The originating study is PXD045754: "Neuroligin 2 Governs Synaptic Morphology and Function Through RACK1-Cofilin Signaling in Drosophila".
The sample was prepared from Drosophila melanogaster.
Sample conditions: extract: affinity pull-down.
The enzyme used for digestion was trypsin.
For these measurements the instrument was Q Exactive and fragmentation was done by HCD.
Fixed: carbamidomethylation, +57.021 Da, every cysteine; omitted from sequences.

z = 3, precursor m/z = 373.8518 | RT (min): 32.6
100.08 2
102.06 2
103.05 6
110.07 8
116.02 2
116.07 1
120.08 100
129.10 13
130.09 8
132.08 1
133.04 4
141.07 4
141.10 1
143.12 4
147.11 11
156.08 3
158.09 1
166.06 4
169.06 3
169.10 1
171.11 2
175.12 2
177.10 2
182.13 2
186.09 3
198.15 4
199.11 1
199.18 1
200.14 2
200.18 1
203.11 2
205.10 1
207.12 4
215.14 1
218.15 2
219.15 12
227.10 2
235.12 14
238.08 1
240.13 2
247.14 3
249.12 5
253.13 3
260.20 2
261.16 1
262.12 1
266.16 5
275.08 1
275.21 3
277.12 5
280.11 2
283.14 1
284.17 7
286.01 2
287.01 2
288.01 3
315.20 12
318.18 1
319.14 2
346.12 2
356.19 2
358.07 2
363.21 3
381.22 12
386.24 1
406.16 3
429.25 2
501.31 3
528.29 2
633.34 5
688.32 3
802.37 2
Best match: FVANCFPHK
Certainty: 99%
Theoretical neutral mass: 1118.5331 Da | Matched intensity: 66% | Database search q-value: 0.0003
Labelled peaks: 110.07 Imm-H | 120.08 Imm-F | 129.10 y1-H2O | 130.09 y1-NH3 | 133.04 Imm-C(cam) | 143.12 internal VA-CO | 147.11 y1 | 158.09 internal AN-CO | 171.11 internal VA | 186.09 internal AN | 207.12 internal PH-CO | 219.15 a2 | 235.12 internal PH | 247.14 b2 | 266.16 y2-H2O | 275.08 internal NC | 284.17 y2 | 318.18 b3 | 346.12 internal ANC | 363.21 y3-H2O | 381.22 y3 | 528.29 y4 | 688.32 y5 | 802.37 y6